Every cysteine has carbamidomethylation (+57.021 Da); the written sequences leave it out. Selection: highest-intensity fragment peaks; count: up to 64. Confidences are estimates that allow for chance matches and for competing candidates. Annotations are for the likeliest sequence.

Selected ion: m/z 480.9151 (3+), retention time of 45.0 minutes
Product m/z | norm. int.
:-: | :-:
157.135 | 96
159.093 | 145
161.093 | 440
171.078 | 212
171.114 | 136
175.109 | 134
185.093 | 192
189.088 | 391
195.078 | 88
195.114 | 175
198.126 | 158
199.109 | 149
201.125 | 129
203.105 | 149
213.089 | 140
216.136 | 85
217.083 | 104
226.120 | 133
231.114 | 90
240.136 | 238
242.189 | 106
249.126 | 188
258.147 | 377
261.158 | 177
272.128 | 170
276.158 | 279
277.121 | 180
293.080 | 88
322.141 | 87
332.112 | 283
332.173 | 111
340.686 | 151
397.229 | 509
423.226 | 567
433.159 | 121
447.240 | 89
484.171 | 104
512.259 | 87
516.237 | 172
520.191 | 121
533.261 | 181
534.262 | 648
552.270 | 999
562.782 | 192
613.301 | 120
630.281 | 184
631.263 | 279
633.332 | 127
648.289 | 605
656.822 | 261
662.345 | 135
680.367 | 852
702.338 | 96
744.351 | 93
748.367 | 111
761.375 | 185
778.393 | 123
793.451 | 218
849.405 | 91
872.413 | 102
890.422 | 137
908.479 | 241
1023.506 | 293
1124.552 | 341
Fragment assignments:
mz,ion
159.093,b3 2+
161.093,internal ST-CO
171.078,internal ST-H2O
175.109,internal TT-CO
185.093,internal TT-H2O
189.088,internal ST
198.126,b2-H2O
199.109,b2-NH3
203.105,internal TT
216.136,b2
217.083,internal TD
242.189,internal LK
249.126,internal EF-CO
258.147,y2-H2O
276.158,y2
277.121,internal EF
332.112,internal TDD
332.173,y5-NH3 2+
340.686,y5 2+
397.229,y6 2+
423.226,y3
433.159,internal TTDD
512.259,y8 2+
516.237,b5-NH3
533.261,b5
534.262,y4-H2O
552.270,y4
562.782,y9 2+
613.301,y10 2+
630.281,b6-H2O
631.263,b6-NH3
648.289,b6
656.822,y11 2+
680.367,y5
744.351,b7-NH3
761.375,b7
793.451,y6
908.479,y7
1023.506,y8
1124.552,y9
Candidate: KSTTDDLKEFEK, probability 0.99
Mods: none; Calculated mass: 1439.7144 Da; Backbone bonds with an ion: 10 of 11; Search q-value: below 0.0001; Source protein: LRP16 protein (732954, Q1HPZ5); Protein positions: 85-96; Neutral mass: 1439.723 Da; Order not fixed by the main ion series: E11-K12

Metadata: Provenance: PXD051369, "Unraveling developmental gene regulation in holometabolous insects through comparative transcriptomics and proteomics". Material from Bombyx mori was analysed. Recorded for this sample: material: whole animal; time: egg, freshly laid (white); stage: egg. Protease: trypsin. Measured on Orbitrap Exploris 480 (HCD).